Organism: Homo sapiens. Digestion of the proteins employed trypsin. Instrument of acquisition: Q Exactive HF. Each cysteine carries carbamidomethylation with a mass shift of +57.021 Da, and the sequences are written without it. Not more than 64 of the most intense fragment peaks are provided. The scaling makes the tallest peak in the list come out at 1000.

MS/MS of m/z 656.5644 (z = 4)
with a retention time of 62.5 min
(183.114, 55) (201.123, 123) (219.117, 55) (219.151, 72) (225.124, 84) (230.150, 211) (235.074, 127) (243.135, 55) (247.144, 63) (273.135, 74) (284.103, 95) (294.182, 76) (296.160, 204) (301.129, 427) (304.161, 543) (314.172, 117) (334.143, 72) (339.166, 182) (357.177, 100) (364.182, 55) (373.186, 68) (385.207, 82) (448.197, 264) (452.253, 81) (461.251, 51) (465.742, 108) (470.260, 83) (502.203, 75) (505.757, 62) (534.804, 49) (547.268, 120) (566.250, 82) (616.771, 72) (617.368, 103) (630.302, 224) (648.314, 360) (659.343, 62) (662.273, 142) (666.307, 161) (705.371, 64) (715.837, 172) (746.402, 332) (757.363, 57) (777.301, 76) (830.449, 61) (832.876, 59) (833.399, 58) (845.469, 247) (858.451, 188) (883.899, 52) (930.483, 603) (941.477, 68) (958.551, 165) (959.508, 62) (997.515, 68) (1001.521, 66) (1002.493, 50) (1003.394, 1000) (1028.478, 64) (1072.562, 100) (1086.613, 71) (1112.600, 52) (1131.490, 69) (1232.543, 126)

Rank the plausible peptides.
YHFVTPLTSM(ox)VVTKPEDNEDER
Posterior probability: 0.99

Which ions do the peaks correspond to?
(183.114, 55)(int VT-H2O) (201.123, 123)(int VT) (219.117, 55)(n/a) (219.151, 72)(int FV-CO) (225.124, 84)(n/a) (230.150, 211)(int TK) (235.074, 127)(int SM(ox)) (243.135, 55)(n/a) (247.144, 63)(int FV) (273.135, 74)(a2) (284.103, 95)(n/a) (294.182, 76)(n/a) (296.160, 204)(n/a) (301.129, 427)(b2) (304.161, 543)(y2) (314.172, 117)(n/a) (334.143, 72)(int SM(ox)V) (339.166, 182)(n/a) (357.177, 100)(n/a) (364.182, 55)(b6-H2O^2) (373.186, 68)(b6^2) (385.207, 82)(n/a) (448.197, 264)(b3) (452.253, 81)(n/a) (461.251, 51)(n/a) (465.742, 108)(n/a) (470.260, 83)(n/a) (502.203, 75)(y8^2) (505.757, 62)(n/a) (534.804, 49)(n/a) (547.268, 120)(b4) (566.250, 82)(y9^2) (616.771, 72)(y10^2) (617.368, 103)(n/a) (630.302, 224)(b5-H2O) (648.314, 360)(b5) (659.343, 62)(n/a) (662.273, 142)(y5) (666.307, 161)(y11^2) (705.371, 64)(n/a) (715.837, 172)(y12^2) (746.402, 332)(n/a) (757.363, 57)(n/a) (777.301, 76)(y6) (830.449, 61)(n/a) (832.876, 59)(y14^2) (833.399, 58)(n/a) (845.469, 247)(n/a) (858.451, 188)(b7) (883.899, 52)(n/a) (930.483, 603)(n/a) (941.477, 68)(n/a) (958.551, 165)(n/a) (959.508, 62)(b8) (997.515, 68)(n/a) (1001.521, 66)(n/a) (1002.493, 50)(n/a) (1003.394, 1000)(y8) (1028.478, 64)(n/a) (1072.562, 100)(n/a) (1086.613, 71)(n/a) (1112.600, 52)(n/a) (1131.490, 69)(y9) (1232.543, 126)(y10)